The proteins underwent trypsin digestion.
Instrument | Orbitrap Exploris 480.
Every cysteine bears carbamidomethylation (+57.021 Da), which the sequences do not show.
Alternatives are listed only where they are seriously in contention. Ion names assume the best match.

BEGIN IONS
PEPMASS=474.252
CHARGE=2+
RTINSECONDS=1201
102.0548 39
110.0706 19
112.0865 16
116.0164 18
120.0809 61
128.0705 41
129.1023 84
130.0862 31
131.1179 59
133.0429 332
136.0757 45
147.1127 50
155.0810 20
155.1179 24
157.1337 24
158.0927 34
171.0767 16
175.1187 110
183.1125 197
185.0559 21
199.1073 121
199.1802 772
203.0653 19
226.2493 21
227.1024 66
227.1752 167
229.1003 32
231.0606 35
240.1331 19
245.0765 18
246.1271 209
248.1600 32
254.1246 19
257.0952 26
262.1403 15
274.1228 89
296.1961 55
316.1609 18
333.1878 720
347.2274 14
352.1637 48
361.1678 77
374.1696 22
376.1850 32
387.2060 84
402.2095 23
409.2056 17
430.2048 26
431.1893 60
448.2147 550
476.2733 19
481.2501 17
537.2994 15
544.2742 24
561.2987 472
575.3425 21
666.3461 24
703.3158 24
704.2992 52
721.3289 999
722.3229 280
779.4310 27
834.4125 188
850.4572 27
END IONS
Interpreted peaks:
- y1, 175.1187
- y3, 333.1878
- y4, 448.2147
- y5, 561.2987
- y6, 721.3289
- y6(2+), 361.1678
- y7, 834.4125
- b2, 227.1752
- b3, 387.2060
- y1-NH3, 158.0927
- y3-NH3, 316.1609
- y4-H2O, 430.2048
- y4-NH3, 431.1893
- y5-NH3, 544.2742
- y6-H2O, 703.3158
- y6-NH3, 704.2992
- y6-H2O(2+), 352.1637
- a2, 199.1802
- internal LC-CO, 246.1271
- internal LC, 274.1228
- imm(R-NH3), 112.0865
- imm(C(cam)), 133.0429
Suggested sequence: LLCLDGTR (0.99)
Elemental formula: C39H70N12O13S
Intensity explained: 74%
Bond coverage: 6 of 7
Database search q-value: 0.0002
Observed mass: 946.489 Da